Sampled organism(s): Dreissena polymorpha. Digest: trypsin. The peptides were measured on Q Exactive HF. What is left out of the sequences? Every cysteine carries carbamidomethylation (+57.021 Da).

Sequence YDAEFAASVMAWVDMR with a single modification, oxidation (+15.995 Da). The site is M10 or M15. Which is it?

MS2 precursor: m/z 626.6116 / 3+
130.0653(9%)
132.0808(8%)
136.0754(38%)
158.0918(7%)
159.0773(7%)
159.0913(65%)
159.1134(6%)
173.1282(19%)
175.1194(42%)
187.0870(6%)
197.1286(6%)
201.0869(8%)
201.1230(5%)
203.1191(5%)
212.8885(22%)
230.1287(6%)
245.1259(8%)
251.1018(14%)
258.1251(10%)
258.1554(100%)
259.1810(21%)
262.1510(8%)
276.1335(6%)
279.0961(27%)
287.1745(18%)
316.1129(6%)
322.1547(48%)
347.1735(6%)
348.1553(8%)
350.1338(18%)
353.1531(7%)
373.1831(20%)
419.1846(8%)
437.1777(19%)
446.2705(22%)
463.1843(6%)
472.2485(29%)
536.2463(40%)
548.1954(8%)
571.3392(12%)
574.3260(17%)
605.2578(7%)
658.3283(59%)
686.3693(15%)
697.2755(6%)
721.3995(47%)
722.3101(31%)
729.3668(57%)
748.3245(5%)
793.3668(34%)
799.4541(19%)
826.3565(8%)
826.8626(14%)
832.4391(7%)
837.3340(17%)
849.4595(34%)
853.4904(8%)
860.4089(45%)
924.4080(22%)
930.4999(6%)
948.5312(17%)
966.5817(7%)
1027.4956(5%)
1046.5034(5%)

The site is M15: YDAEFAASVMAWVDM(ox)R. Putting the modification on M15 matches y2 at 322.1547, y4 at 536.2463 and y6 at 793.3668; putting it on M10 does not.

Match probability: 99%
Marked peaks: 136.0754 imm(Y); 158.0918 y1-NH3; 159.0913 imm(W); 175.1194 y1; 251.1018 a2; 258.1554 y2-CH4SO; 279.0961 b2; 316.1129 int. DAE; 322.1547 y2; 348.1553 int. AEF; 350.1338 b3; 353.1531 y5-NH3++; 373.1831 y3-CH4SO; 437.1777 y3; 463.1843 int. DAEF; 472.2485 y4-CH4SO; 536.2463 y4; 658.3283 y5-CH4SO; 697.2755 b6; 729.3668 y6-CH4SO; 793.3668 y6; 837.3340 b8-H2O; 860.4089 y7-CH4SO; 924.4080 y7; 1046.5034 y9-CH4SO
Probably co-isolated: DLKLTDIMVQFQALSR [z=3] - 262.1510 y2; 446.2705 y4; 571.3392 b5; 574.3260 y5; 686.3693 b6; 721.3995 y6; 799.4541 b7; 849.4595 y7; 930.4999 b8